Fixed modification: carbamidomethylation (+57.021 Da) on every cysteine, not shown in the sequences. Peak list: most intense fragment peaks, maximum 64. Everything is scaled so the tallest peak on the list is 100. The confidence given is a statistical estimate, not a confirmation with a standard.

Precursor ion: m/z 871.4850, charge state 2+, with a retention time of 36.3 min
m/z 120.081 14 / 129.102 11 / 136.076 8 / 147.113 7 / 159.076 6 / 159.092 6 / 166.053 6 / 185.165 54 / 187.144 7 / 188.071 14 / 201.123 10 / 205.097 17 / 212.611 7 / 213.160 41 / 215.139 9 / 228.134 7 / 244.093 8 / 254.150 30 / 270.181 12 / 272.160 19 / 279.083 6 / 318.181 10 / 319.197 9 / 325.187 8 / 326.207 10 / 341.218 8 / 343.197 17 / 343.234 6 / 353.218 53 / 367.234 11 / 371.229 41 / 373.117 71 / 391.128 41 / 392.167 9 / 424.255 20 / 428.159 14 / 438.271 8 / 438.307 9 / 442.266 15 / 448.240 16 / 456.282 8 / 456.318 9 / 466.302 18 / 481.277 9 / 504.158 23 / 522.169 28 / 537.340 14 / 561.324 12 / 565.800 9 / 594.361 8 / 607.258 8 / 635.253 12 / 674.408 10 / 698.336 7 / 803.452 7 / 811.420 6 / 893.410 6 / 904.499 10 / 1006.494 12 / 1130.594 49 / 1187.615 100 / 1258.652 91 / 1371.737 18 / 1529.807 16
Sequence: VIGTIAGPETELIETAK
How sure: 0.99
Mods: none
Molecular formula: C77H132N18O27
Theoretical neutral mass: 1740.9509 Da
Mass error: +2.6 ppm
Bond coverage: 13 of 16
Termini: one end was not made by the enzyme
Fragment assignments:
129.102  y(1)-H2O
147.113  y(1)
159.076  internal GT
185.165  a(2)
187.144  internal TI-CO
201.123  y(2)-NH3
213.160  b(2)
215.139  internal TI
254.150  internal IGT-H2O
270.181  b(3)
272.160  internal IGT
319.197  y(3)
343.197  internal GTIA
343.234  a(4)
353.218  b(4)-H2O
371.229  b(4)
448.240  y(4)
466.302  b(5)-H2O
537.340  b(6)-H2O
561.324  y(5)
565.800  y(10)++
594.361  b(7)-H2O
674.408  y(6)
803.452  y(7)
904.499  y(8)
1130.594  y(10)
1187.615  y(11)
1258.652  y(12)
1371.737  y(13)
1529.807  y(15)

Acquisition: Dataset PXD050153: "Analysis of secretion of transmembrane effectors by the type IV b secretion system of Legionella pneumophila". Sample: Legionella pneumophila. The peptides result from digestion with trypsin. Acquisition: HCD on Q Exactive.